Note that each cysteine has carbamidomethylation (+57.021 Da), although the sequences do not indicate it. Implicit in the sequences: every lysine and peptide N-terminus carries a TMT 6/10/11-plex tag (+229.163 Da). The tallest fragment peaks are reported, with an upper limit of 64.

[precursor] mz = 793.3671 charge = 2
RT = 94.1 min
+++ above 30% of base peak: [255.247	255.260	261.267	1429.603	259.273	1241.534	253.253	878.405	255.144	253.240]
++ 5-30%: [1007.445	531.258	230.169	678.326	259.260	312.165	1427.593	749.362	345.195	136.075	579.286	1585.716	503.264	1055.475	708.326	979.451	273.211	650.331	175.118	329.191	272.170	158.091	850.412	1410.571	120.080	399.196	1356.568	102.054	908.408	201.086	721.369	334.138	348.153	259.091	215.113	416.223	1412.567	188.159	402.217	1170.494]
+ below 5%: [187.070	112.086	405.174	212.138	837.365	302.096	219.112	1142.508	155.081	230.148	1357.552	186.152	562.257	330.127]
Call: N[+0.9840]GEFAEEYSGPR
Confidence: 99%
Also possible: n/a
Theoretical neutral mass: 1584.7259 Da
Share of listed intensity explained: 50%
Cleavages seen: 11 of 11
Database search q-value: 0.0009
Source protein: Protein disulfide-isomerase (MGAL_10B041861, A0A8B6G1S8)
Protein positions: 100-111
Stretches of unproven order: none
Identified fragments:
immonium E	102.054
immonium R-17	112.086
immonium F	120.080
immonium Y	136.075
y(1)-17	158.091
y(1)	175.118
cleaved tag	230.169
y(2)-17	255.144
y(2)	272.170
y(3)-17	312.165
y(3)	329.191
int AEE	330.127
int GEF	334.138
b(1)	345.195
int EFA	348.153
y(4)-17	399.196
b(2)	402.217
int GEFA	405.174
y(4)	416.223
a(3)	503.264
b(3)	531.258
y(5)-17	562.257
y(5)	579.286
a(4)	650.331
b(4)	678.326
y(6)	708.326
a(5)	721.369
b(5)	749.362
y(7)	837.365
a(6)	850.412
b(6)	878.405
y(8)	908.408
a(7)	979.451
b(7)	1007.445
y(9)	1055.475
y(11)	1241.534
precursor	1585.716

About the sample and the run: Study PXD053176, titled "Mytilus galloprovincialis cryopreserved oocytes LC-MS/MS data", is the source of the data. The biological material was derived from Mytilus galloprovincialis. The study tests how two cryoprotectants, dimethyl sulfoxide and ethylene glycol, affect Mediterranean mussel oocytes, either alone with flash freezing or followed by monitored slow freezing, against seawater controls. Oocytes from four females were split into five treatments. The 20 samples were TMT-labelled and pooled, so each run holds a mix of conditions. Experimental condition: material: oocytes; multiplexed conditions: seawater control, DMSO 1.5 M, ethylene glycol 1.5 M, each cryoprotectant with flash freezing or monitored slow freezing; fraction: 1. The enzyme used for digestion was trypsin. Mass spectrometer used: LTQ Orbitrap Elite.